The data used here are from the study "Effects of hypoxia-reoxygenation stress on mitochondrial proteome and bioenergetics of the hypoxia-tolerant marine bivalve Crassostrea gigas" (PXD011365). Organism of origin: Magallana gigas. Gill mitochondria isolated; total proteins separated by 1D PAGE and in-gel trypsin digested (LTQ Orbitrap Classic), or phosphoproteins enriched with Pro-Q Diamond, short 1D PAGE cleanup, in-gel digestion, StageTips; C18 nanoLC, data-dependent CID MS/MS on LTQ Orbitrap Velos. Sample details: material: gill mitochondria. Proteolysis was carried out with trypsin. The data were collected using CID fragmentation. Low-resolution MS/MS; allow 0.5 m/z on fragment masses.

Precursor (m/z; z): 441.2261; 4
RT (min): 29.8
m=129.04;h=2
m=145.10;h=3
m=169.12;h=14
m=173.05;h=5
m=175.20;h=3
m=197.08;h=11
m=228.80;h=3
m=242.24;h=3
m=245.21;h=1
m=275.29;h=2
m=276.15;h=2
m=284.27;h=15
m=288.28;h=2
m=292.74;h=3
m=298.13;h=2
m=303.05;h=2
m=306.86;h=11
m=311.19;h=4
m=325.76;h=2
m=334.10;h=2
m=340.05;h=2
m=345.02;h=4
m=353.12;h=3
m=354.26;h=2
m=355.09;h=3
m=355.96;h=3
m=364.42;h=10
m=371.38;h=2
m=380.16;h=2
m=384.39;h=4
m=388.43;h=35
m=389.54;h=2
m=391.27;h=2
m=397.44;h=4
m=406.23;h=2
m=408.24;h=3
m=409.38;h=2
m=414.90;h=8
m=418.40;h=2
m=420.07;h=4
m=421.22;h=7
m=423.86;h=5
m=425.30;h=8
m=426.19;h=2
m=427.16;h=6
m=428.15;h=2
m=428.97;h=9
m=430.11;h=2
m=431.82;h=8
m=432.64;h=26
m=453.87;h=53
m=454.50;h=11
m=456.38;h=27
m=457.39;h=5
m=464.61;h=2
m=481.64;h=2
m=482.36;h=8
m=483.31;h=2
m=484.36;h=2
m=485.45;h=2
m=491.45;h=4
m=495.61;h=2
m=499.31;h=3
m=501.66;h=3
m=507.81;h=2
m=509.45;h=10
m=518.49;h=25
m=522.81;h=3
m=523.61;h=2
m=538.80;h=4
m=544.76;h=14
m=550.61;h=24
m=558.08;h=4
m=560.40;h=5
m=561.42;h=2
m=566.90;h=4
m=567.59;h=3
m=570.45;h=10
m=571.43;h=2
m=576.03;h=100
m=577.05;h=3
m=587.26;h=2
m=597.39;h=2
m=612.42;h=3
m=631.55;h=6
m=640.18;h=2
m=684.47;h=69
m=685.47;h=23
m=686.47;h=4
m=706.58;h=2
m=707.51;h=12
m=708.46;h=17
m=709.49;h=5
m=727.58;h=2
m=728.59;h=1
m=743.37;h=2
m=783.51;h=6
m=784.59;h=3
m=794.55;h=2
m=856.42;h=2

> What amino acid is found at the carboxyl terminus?
It is arginine (R).

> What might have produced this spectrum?
- LKEIQDEMSKEQQR: high

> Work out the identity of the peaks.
{"y9++": 576.03, "y7++": 453.87, "y6++": 388.43, "a4": 456.38, "y8++": 518.49, "y13+++": 550.61, "b5++": 306.86, "y8-H2O++": 509.45, "b6++": 364.42, "b7++": 428.97, "y4": 560.40, "y1": 175.20, "b5": 612.42, "b2": 242.24, "y4 M+1": 561.42}

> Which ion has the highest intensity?
Identity of m/z 576.03: y9++ - the last 9 residues (DEMSKEQQR), charge 2+.

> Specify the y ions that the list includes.
y1, y4, y6, y7, y8, y9 and y13.

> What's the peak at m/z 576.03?
Ion y9++ is the peak at m/z 576.03: the last 9 residues (DEMSKEQQR), charge 2+.

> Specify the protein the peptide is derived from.
UspA domain-containing protein (A0A8W8LQ90), residues 56 to 69.